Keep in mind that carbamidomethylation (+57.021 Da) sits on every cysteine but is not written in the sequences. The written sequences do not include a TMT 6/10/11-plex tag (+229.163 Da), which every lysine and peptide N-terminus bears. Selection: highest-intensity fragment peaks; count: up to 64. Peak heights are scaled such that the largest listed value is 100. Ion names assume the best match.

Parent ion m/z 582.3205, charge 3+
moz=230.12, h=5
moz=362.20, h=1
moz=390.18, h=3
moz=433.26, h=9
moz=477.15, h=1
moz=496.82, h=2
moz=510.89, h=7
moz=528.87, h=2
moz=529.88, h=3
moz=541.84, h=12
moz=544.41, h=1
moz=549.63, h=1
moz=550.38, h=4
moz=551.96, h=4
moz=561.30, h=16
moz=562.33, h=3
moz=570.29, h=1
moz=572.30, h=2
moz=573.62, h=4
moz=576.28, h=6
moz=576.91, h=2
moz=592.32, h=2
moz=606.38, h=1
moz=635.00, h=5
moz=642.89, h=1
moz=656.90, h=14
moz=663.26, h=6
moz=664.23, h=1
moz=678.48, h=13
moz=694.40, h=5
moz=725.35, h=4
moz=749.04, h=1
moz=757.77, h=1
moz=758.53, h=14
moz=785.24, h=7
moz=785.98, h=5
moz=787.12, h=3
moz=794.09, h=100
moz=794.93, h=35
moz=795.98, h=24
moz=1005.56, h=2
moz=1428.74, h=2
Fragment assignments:
ion	m/z
y(2)	433.26
y(4)	725.35
y(5)^2	541.84
y(7)^2	635.00
y(8)^2	678.48
b(1)	390.18
b(4)	663.26
b(5)^2	510.89
b(6)^2	592.32
b(7)^2	656.90
a(1)	362.20
precursor-H2O^3	576.28
b(4) 13C	664.23
Sequences that fit:
1. CSGEKYEGK	almost certain
Modified residues: only the fixed ones
Formula: C67[13C]12H128N15[15N]3O23S
Calculated monoisotopic mass: 1743.9434 Da
Precursor mass error: -2.1 ppm
Share of listed intensity explained: 25%
Cleavages seen: 6 of 8
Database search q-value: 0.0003
From protein: Plasminogen (Plg, Q01177)
Location: 188-196
Taxon: Rattus norvegicus
Precursor neutral mass: 1743.940 Da

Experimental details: Organism(s): Rattus norvegicus. Protease used: trypsin. The spectra come from Orbitrap Fusion Lumos, and fragmentation was by CID. Fragment masses are of low resolution, good to about 0.5 m/z.